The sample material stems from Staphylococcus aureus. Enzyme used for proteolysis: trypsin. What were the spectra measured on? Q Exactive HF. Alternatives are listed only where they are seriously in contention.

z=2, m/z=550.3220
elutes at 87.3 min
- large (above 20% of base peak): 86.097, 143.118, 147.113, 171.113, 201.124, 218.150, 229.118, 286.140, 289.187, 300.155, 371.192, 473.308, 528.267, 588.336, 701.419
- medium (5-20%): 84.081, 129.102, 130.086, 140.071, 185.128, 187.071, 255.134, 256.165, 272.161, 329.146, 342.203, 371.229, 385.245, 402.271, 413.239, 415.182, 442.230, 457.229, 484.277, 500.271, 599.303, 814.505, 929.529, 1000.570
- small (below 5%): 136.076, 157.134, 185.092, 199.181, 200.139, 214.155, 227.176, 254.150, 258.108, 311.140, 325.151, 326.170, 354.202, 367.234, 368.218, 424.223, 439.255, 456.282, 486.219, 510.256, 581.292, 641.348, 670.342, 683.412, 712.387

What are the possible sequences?
VADILDAIAAK
Confidence: high

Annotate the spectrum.
84.08: imm K-NH3, 86.10: imm L/I, 129.10: y1-H2O, 130.09: y1-NH3, 143.12: a2, 147.11: y1, 157.13: internal-AI-CO, 171.11: b2, 185.13: internal-AI, 187.07: internal-AD, 199.18: internal-IL-CO, 200.14: y2-H2O, 201.12: y2-NH3, 218.15: y2, 227.18: internal-IL, 229.12: internal-DI, 256.17: internal-AIA, 272.16: y3-NH3, 286.14: b3, 289.19: y3, 300.16: internal-ADI, 342.20: internal-DIL, 371.19: internal-DAIA, 385.25: y4-NH3, 402.27: y4, 413.24: internal-ADIL, 456.28: y5-NH3, 457.23: internal-DILD, 473.31: y5, 588.34: y6, 683.41: y7-H2O, 701.42: y7, 814.51: y8, 929.53: y9, 1000.57: y10

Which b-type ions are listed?
b2 and b3.